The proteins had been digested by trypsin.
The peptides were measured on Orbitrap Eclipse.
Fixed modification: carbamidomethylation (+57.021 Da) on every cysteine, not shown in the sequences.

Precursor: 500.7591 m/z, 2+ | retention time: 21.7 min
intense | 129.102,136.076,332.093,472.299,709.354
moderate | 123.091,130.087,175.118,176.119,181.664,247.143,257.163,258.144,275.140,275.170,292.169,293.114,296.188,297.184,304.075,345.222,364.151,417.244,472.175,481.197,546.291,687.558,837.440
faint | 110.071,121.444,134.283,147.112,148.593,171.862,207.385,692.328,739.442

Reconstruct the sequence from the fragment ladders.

Taking the precursor at m/z 500.7591 with its charge of 2+, we get a neutral mass of 999.504 Da.

y ions read from the C-terminal end; the starting point is water plus a proton (19.018):
y1 147.112: +128.094 = K
y2 275.170: +128.058 = Q
y4 417.244: +142.074 = perhaps A + A
y5 546.291: +129.047 = E
y6 709.354: +163.063 = Y
y7 837.440: +128.086 = K
Subtract the last y ion from the whole peptide (MH+): 163.07 = Y

That gives YKYE{142.074}QK; these steps do not settle the rest.

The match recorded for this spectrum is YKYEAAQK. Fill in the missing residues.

The gap of 142.074 is AA, calculated 142.074.
Total: 999.503 Da calculated, 999.504 Da from the precursor.

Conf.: 99%
Ions assigned: y1-H2O 129.102, y1-NH3 130.087, imm Y 136.076, y1 147.112, y2-NH3 258.144, b2-NH3 275.140, y2 275.170, b2 292.169, internal YEA 364.151, y4 417.244, y5 546.291, y6-NH3 692.328, y6 709.354, y7 837.440